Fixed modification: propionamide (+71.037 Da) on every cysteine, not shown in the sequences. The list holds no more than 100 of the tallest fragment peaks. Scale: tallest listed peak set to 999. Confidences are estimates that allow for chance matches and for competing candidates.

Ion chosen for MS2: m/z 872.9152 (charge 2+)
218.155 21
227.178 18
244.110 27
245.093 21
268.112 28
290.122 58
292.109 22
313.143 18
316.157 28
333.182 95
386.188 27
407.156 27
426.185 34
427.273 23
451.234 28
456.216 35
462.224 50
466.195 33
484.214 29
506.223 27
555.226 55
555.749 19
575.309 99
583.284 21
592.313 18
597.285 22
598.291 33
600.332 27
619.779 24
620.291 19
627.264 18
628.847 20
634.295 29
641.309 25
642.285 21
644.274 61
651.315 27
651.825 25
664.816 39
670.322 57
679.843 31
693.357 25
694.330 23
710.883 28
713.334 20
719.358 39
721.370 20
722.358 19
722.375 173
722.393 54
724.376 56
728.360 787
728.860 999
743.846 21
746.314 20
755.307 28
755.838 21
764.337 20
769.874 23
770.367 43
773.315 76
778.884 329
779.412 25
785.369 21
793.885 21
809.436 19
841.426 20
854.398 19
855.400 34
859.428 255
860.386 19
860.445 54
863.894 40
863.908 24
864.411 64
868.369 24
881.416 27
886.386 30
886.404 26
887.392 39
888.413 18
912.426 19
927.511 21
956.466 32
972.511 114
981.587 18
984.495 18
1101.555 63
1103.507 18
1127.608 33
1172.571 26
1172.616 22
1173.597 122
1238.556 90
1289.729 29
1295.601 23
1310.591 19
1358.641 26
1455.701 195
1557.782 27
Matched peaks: 290.122 b3, 333.182 y3, 426.185 b5-H2O, 451.234 int AEIH, 462.224 y4, 555.226 b6-H2O, 575.309 y5, 597.285 int PGEAEI, 644.274 b7, 651.315 y11 2+, 679.843 y12 2+, 719.358 y13-H2O 2+, 722.375 y6, 728.360 y13 2+, 728.860 y13 2+ M+1, 755.307 b8-H2O, 755.838 b14-NH3 2+, 764.337 b14 2+, 769.874 y14-H2O 2+, 770.367 y14-NH3 2+, 773.315 b8, 778.884 y14 2+, 841.426 y7-H2O, 859.428 y7, 863.908 prec-H2O 2+, 864.411 prec-NH3 2+, 886.404 b9, 972.511 y8, 1101.555 y9, 1172.616 y10, 1358.641 y12, 1455.701 y13
Candidates:
1. GMTPGEAEIHFLEN[+0.9840]AK 95%
PTMs: deamidation on N14
Molecular formula: C76H117N19O26S
Error: +1.2 ppm
Cleavages seen: 13 of 15
Protein match: Band 4.1-like protein 1 (EPB41L1, Q9H4G0)
Protein positions: 263-278
Taxon: Homo sapiens
Neutral mass: 1743.816 Da
Residues whose order the peaks leave open: G1-M2, A15-K16

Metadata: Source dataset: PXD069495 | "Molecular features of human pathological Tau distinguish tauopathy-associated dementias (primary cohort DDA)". The sample comes from Homo sapiens. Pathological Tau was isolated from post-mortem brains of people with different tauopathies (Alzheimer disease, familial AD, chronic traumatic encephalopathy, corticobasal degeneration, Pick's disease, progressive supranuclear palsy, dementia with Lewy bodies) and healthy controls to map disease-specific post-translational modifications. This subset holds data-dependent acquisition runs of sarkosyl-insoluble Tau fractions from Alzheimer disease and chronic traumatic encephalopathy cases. Experimental condition: material: cerebral cortex; clinical group: chronic traumatic encephalopathy; extract: sarkosyl-insoluble fraction. Protease: trypsin. Mass spectrometer used: timsTOF Pro.